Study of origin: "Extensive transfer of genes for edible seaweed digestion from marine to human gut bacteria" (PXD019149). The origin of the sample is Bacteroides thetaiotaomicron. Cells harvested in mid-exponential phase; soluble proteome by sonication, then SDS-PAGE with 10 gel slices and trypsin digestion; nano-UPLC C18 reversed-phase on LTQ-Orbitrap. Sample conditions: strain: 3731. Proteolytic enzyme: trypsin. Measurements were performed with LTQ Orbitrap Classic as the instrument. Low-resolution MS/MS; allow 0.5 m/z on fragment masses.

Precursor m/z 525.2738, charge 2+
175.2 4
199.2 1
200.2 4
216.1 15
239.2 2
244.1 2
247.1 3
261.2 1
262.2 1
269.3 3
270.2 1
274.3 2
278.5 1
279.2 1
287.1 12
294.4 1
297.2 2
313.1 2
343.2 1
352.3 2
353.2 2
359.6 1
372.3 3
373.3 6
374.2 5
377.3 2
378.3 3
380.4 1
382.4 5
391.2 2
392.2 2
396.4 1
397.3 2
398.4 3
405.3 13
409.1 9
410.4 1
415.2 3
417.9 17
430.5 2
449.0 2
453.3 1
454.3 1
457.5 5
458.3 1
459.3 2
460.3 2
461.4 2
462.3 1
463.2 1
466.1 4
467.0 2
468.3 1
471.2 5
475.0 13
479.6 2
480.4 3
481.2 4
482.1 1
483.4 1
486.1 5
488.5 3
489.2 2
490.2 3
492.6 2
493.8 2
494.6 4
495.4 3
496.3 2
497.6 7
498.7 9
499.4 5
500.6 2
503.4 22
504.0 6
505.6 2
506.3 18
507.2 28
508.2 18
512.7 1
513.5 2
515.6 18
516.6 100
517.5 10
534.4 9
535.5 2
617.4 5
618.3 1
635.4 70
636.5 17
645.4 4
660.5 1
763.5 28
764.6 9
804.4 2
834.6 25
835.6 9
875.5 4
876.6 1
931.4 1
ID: TNAKTEMVR
Chance of being right: 99%
Modified residues: none | Calculated monoisotopic mass: 1048.5335 Da | Precursor mass error: -0.5 ppm | Explained intensity: 58% | Protein match: DUF1573 domain-containing protein (BatF92_19370, A0A0P0FFV4) | Position in protein: 110-118 | Neutral mass: 1048.533 Da | Order not shown by the fragments: none
Peak identities:
175.2 → y(1)
216.1 → b(2)
269.3 → b(3)-H2O
274.3 → y(2)
287.1 → b(3)
382.4 → y(6)^2+
397.3 → b(4)-H2O
398.4 → b(4)-NH3
405.3 → y(3)
409.1 → y(7)-H2O^2+
415.2 → b(4)
417.9 → y(7)^2+
475.0 → y(8)^2+
499.4 → b(5)-NH3
516.6 → p-H2O^2+
534.4 → y(4)
535.5 → y(4) 13C
635.4 → y(5)
636.5 → y(5) 13C
645.4 → b(6)
763.5 → y(6)
764.6 → y(6) 13C
834.6 → y(7)
835.6 → y(7) 13C
875.5 → b(8)
876.6 → b(8) 13C